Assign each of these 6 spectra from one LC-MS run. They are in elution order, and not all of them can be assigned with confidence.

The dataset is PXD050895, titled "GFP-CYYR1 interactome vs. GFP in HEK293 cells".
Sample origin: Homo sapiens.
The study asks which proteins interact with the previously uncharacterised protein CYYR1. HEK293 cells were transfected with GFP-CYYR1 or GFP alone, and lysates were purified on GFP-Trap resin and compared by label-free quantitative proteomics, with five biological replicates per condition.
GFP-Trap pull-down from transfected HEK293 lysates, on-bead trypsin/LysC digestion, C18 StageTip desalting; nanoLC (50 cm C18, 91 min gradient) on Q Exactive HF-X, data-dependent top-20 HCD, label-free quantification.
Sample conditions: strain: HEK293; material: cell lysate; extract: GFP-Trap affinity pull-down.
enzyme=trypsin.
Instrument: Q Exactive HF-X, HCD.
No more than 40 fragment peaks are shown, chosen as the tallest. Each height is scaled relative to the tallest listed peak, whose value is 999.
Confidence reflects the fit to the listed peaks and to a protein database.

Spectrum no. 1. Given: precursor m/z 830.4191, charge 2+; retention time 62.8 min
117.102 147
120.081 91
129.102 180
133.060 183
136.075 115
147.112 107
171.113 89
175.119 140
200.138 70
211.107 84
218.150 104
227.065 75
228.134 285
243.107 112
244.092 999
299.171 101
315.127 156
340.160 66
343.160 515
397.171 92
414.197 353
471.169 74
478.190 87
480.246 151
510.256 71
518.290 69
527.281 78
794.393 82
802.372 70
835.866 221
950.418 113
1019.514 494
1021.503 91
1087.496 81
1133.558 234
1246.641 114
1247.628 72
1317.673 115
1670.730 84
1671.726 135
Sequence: NQ(+0.98)VALNPQNTVFDAK
Posterior probability: 0.70
Other possibilities: N(+0.98)QVALNPQNTVFDAK [0.30]
These differ only in where the modification sits.
Peak annotations for the leading candidate: 147.112 is y1 | 218.150 is y2 | 480.246 is y4 | 794.393 is y7 | 1019.514 is y9 | 510.256 is y9++ | 1133.558 is y10 | 1246.641 is y11 | 1317.673 is y12 | 244.092 is b2 | 343.160 is b3 | 414.197 is b4 | 527.281 is b5 | 129.102 is y1-H2O | 200.138 is y2-H2O | 227.065 is b2-NH3 | 397.171 is b4-NH3 | 171.113 is VA internal | 228.134 is LN internal | 243.107 is QN internal | 299.171 is ALN internal | 340.160 is NPQ internal | 120.081 is F immonium

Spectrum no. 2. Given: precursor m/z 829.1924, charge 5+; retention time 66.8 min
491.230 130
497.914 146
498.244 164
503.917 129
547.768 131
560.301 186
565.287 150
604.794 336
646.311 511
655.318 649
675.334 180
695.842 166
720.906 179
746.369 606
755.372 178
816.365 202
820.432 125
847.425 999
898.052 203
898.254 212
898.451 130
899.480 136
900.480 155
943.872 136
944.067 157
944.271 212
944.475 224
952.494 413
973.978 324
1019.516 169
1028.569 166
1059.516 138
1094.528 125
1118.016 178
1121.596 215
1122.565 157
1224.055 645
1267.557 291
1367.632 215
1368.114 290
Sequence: TNHIGHTGYLNTVTVSPDGSLCASGGKD(-18.01)GQAM(+15.99)LWDLNEGK
Posterior probability: 0.10
Other possibilities: TNHIGHTGYLNTVTVSPDGSLCAS(-18.01)GGKDGQAM(+15.99)LWDLNEGK [0.10]; TNHIGHTGYLNTVTVSPDGS(-18.01)LCASGGKDGQAM(+15.99)LWDLNEGK [0.10]; TNHIGHTGYLNTVTVSPD(-18.01)GSLCASGGKDGQAM(+15.99)LWDLNEGK [0.05]
These differ only in where the modification sits.
Peak annotations for the leading candidate: 560.301 is y5 | 675.334 is y6 | 1118.016 is y22++ | 1224.055 is y24++ | 816.365 is y24+++ | 1267.557 is y25++ | 1367.632 is y27++ | 491.230 is b9++ | 1094.528 is b10 | 547.768 is b10++ | 604.794 is b11++ | 655.318 is b12++ | 755.372 is b14++ | 503.917 is b14+++ | 646.311 is b12-H2O++ | 695.842 is b13-H2O++ | 746.369 is b14-H2O++ | 973.978 is b19-H2O++

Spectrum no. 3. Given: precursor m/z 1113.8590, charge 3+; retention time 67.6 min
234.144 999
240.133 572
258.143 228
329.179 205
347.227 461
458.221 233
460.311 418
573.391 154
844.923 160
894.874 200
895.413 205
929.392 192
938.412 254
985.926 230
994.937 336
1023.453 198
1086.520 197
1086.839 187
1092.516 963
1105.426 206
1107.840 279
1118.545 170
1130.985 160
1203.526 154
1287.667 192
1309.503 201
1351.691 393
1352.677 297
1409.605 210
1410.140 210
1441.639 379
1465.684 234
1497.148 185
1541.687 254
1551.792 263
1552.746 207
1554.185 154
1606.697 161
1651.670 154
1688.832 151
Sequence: KESESCD(-18.01)CLQGFQLTHSLGGGTGSGM(+15.99)GTLLISK
Posterior probability: 0.10
Other possibilities: KESE(-18.01)SCDCLQGFQLTHSLGGGTGSGM(+15.99)GTLLISK [0.10]; KES(-18.01)ESCDCLQGFQLTHSLGGGTGSGM(+15.99)GTLLISK [0.10]; KESES(-18.01)CDCLQGFQLTHSLGGGTGSGM(+15.99)GTLLISK [0.10]
These differ only in where the modification sits.
Peak annotations for the leading candidate: 234.144 is y2 | 347.227 is y3 | 460.311 is y4 | 573.391 is y5 | 1351.691 is y15 | 1551.792 is y17 | 1688.832 is y18 | 844.923 is y18++ | 1541.687 is y31++ | 258.143 is b2 | 1105.426 is b10 | 1309.503 is b12 | 1651.670 is b15 | 894.874 is b16++ | 938.412 is b17++ | 994.937 is b18++ | 1023.453 is b19++ | 1130.985 is b22++ | 1497.148 is b30++ | 240.133 is b2-H2O | 929.392 is b17-H2O++ | 985.926 is b18-H2O++ | 1092.516 is p-CH4SO+++ | 1107.840 is p-H2O+++

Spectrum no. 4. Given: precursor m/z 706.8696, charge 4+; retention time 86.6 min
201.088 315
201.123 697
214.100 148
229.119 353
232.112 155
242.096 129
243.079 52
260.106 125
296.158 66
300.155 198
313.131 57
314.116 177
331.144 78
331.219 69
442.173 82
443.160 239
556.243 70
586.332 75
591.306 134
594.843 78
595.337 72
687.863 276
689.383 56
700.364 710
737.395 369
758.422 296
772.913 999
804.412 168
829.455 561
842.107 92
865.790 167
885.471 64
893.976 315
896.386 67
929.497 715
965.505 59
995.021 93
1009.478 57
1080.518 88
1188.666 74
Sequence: DLAILQCHGELDPMVPVRFGALTAEK via the M+1 peak
Posterior probability: 0.90
Peak annotations: 689.383 is y7 | 1188.666 is y11 | 594.843 is y11++ | 758.422 is y14++ | 965.505 is y18++ | 804.412 is y22+++ | 842.107 is y23+++ | 865.790 is y24+++ | 229.119 is b2 | 300.155 is b3 | 1080.518 is b10 | 586.332 is y11-NH3++ | 201.123 is a2

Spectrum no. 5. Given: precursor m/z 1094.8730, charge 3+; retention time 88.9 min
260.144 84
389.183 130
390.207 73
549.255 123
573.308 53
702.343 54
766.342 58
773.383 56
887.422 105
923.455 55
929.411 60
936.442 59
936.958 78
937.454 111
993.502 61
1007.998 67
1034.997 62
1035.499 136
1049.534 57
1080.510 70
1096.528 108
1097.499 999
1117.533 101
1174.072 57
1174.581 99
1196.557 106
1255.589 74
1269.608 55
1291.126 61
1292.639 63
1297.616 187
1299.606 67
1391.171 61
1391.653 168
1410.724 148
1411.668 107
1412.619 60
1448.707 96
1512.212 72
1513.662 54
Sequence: not identified

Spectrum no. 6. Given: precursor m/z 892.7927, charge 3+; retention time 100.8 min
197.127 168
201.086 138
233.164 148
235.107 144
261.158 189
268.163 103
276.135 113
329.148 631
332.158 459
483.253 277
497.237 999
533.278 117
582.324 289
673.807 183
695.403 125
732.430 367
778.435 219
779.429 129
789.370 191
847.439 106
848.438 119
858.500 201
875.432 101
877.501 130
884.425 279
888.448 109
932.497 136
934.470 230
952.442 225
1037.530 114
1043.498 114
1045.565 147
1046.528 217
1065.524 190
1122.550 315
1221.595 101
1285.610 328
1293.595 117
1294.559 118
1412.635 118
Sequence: M(+15.99)KEIAEAYLGYPVTNAVITVPAYF
Posterior probability: 0.90
Peak annotations: 329.148 is y2 | 497.237 is y4 | 276.135 is b2 | 789.370 is b7 | 952.442 is b8 | 1065.524 is b9 | 1122.550 is b10 | 1285.610 is b11 | 884.425 is b16++ | 888.448 is b8-CH4SO | 875.432 is b16-H2O++ | 1037.530 is a9 | 197.127 is PV internal | 201.086 is AE internal | 235.107 is AY internal | 268.163 is VPA internal | 332.158 is PAY internal | 483.253 is PVTNA internal | 582.324 is PVTNAV internal